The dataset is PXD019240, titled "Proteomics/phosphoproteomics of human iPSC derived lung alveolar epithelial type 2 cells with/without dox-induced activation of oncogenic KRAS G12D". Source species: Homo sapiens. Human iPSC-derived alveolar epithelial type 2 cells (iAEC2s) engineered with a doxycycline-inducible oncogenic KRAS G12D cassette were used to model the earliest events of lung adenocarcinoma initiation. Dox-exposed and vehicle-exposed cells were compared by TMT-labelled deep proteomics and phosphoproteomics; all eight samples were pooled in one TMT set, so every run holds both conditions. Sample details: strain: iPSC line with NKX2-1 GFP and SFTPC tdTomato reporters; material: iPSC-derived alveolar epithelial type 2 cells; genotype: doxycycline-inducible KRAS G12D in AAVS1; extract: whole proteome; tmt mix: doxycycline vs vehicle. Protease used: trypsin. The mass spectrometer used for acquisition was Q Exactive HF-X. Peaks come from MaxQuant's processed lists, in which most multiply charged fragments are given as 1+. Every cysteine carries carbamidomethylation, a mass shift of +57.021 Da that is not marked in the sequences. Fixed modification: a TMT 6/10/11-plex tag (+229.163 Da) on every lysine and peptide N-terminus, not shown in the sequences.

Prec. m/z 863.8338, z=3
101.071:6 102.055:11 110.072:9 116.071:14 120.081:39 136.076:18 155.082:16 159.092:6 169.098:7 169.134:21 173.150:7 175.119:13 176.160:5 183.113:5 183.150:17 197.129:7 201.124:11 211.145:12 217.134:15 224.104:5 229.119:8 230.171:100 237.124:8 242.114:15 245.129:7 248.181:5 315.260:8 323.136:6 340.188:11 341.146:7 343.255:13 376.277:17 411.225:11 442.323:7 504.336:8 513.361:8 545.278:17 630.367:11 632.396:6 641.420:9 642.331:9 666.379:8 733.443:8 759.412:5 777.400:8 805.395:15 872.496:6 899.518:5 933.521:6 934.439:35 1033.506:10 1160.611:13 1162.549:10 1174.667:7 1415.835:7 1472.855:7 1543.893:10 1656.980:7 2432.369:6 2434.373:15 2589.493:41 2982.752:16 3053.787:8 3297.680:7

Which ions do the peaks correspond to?
mz,ion
102.055,Imm-E
159.092,Imm-W
230.171,tag ion
315.260,a1
343.255,b1
376.277,y1
504.336,y3
630.367,b4
632.396,y5
733.443,y6
759.412,b5
872.496,b6
933.521,y8
1174.667,y11
1415.835,b8
1472.855,b9
1543.893,b10
1656.980,b11
2589.493,precursor

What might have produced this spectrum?
  LTADELWKGALAETGAGAK, very strong

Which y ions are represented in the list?
y1, y3, y5, y6, y8 and y11.